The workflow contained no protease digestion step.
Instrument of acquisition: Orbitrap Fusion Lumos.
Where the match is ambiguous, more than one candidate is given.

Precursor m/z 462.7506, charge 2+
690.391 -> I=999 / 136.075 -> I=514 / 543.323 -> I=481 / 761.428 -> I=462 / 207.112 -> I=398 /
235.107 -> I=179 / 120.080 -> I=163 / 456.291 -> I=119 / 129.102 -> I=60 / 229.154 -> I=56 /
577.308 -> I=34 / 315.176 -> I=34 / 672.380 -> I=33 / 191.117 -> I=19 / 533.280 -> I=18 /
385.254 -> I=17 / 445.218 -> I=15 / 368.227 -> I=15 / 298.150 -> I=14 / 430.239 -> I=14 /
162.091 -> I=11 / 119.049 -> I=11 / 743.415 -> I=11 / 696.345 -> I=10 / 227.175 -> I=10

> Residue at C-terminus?
The residue is leucine or isoleucine (L/I).

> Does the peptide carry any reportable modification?
No modification to report.

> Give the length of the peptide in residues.
The peptide has 8 residues.

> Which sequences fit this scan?
YAFSARPL
Confidence: confident

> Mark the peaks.
229.154 [y2], 385.254 [y3], 456.291 [y4], 543.323 [y5], 690.391 [y6], 761.428 [y7], 235.107 [b2], 696.345 [b6], 368.227 [y3-17], 672.380 [y6-18], 743.415 [y7-18], 207.112 [a2], 315.176 [internal SAR], 120.080 [Imm-F], 136.075 [Imm-Y]